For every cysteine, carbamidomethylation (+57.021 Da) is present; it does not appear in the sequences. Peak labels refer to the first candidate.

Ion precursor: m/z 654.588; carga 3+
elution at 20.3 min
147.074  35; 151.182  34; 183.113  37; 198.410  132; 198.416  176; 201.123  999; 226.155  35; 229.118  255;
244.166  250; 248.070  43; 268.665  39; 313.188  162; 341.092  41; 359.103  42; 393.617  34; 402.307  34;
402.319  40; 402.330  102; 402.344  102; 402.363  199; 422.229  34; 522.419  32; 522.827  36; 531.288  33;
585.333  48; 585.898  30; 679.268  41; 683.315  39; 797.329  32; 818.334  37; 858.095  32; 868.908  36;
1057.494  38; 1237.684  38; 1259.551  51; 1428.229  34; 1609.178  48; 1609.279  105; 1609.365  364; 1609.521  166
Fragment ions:
ion	m/z
y2	244.17
y6	683.32
y12^2+	679.27
b2	229.12
y2-18	226.16
y3-98	313.19
y6-98	585.33
y10-98	1057.49
y12-98	1259.55
y15-98^2+	818.33
a2	201.12
int SC	248.07
Rank 1: DLESCSDDDNQGSKS[Phospho]PK 85%; something else 15%
Modified residues: phosphorylation on S15
Bonds covered: 4 of 16
Species: Homo sapiens
Neutral mass: 1960.742 Da

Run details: The biological material was derived from Homo sapiens. Sample details: strain: U2OS expressing HA-RelA; material: HA-RelA immunoprecipitate from cell lysate; genotype: stable HA-RelA expression; extract: TiO2 phosphopeptide enrichment; medium: DMEM with 10% fetal bovine serum. Proteolysis was carried out with trypsin. MS instrument: Q Exactive HF | fragmentation: CID.